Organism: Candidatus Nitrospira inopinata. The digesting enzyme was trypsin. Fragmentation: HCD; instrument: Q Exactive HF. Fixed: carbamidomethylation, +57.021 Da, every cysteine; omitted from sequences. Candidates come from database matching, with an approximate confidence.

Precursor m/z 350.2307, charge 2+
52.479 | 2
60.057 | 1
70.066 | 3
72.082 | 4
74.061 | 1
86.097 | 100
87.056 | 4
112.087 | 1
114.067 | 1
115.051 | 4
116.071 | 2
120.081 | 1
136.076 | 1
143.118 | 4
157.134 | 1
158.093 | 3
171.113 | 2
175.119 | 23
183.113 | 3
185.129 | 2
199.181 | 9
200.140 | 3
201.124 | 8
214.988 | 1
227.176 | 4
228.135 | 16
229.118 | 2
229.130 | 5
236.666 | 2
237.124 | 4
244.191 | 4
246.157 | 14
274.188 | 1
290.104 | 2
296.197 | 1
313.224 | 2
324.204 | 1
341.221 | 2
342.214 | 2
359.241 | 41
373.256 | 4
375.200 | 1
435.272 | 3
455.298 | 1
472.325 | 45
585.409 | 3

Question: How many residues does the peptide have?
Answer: Its length is 7 residues.

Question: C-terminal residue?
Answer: Arginine (R)

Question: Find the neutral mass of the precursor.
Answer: Evaluating 2 × (m/z − 1.00728) gives 698.447 Da.

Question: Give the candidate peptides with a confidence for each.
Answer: GGLLLAR
Assignment confidence: 0.98

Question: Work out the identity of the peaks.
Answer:
86.097 → Imm-L/I
87.056 → a2
112.087 → Imm-R-NH3
115.051 → b2
143.118 → int. GL-CO
157.134 → int. LA-CO
158.093 → y1-NH3
171.113 → int. GL
175.119 → y1
185.129 → int. LA
199.181 → int. LL-CO
200.140 → a3
227.176 → int. LL
228.135 → b3
229.130 → y2-NH3
236.666 → y4^2+
246.157 → y2
313.224 → a4
341.221 → b4
342.214 → y3-NH3
359.241 → y3
455.298 → y4-NH3
472.325 → y4
585.409 → y5

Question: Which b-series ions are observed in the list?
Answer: b2, b3 and b4.

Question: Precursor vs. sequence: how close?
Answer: The mass error is +4.2 ppm, as the calculated m/z is 350.2292.

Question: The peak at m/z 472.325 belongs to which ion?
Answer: Peak m/z 472.325 -> y4: the last 4 residues (LLAR), charge 1+.